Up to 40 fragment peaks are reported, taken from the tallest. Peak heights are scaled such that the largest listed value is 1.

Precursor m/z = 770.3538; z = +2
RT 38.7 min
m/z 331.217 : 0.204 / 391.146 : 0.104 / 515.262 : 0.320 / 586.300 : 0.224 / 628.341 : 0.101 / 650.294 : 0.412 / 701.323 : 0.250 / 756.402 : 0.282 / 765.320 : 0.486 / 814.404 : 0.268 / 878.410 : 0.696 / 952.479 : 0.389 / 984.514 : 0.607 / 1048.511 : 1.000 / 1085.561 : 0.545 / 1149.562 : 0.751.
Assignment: GM(ox)WTGLLDGM(ox)DGRV
Probability correct: 90%
Mods: oxidation on M2 and oxidation on M10
Calculated monoisotopic mass: 1538.6857 Da
Intensity explained: 80%
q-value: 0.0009
Neutral mass: 1538.693 Da
Matched peaks: y10 = 1048.51; y11 = 1149.56; y8 = 878.41; y10-CH4SO = 984.51; y11-CH4SO = 1085.56; y7 = 765.32; y6 = 650.29; y8-CH4SO = 814.40; y7-CH4SO = 701.32; y6-CH4SO = 586.30; b3 = 391.15

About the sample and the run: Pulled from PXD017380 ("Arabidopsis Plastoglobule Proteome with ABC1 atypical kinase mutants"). The sample was taken from Arabidopsis thaliana. Sample conditions: strain: Col-0; time: 2.5 weeks growth; medium: soil, 16 hour photoperiod. Enzyme used for proteolysis: trypsin. Mass spectrometer: Q Exactive.